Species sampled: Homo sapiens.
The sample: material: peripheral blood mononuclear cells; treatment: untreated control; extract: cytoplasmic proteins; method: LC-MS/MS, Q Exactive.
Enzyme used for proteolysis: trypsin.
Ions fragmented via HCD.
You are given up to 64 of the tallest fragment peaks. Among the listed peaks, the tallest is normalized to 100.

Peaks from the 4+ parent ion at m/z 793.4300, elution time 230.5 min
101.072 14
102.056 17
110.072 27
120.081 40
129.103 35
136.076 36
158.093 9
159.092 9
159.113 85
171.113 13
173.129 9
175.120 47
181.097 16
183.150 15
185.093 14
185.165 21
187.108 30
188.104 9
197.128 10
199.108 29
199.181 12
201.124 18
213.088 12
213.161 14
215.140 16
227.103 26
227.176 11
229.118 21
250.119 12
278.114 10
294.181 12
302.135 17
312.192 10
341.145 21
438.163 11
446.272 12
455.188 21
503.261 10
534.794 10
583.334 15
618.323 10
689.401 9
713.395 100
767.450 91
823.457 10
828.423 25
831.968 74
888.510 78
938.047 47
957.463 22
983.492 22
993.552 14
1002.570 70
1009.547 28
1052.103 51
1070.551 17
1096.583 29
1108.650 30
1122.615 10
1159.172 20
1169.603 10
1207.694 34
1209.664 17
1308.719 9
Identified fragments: 102.056 (imm E), 110.072 (imm H), 158.093 (y1-NH3), 159.113 (a2), 171.113 (int(AV)), 173.129 (int(TV-CO)), 175.120 (y1), 181.097 (int(PT-H2O)), 185.093 (int(DP-CO)), 185.165 (int(LV-CO)), 187.108 (b2), 197.128 (int(TL-H2O)), 199.108 (int(PT)), 201.124 (int(TV)), 213.088 (int(DP)), 213.161 (int(LV)), 215.140 (int(TL)), 227.103 (int(PE)), 229.118 (int(VE)), 294.181 (int(PTL-H2O)), 302.135 (b3), 312.192 (int(PTL)), 341.145 (int(PEN)), 446.272 (y4), 455.188 (int(PENN)), 583.334 (y5), 689.401 (y12++), 767.450 (y14++), 823.457 (y15-NH3++), 831.968 (y15++), 888.510 (y16++), 938.047 (y17++), 993.552 (y18-H2O++), 1002.570 (y18++), 1009.547 (y9), 1052.103 (y19++), 1108.650 (y20++), 1159.172 (y21++), 1207.694 (y22++)
Interpretation: SVDPENNPTLVEVLEGVVRLPETVHTAVR as its M+1 isotope (85%)
PTMs: none
Chemical formula: C138H229N39O46
Calculated mass: 3168.6779 Da
Source protein: Transportin-3 (TNPO3, Q9Y5L0)
Taxon: Homo sapiens
Precursor neutral mass: 3169.691 Da (M+1 peak)
Residues the ladder does not order: S1-V2, P4-N7, G16-V17, V18-L20, P21-V24, T26-V28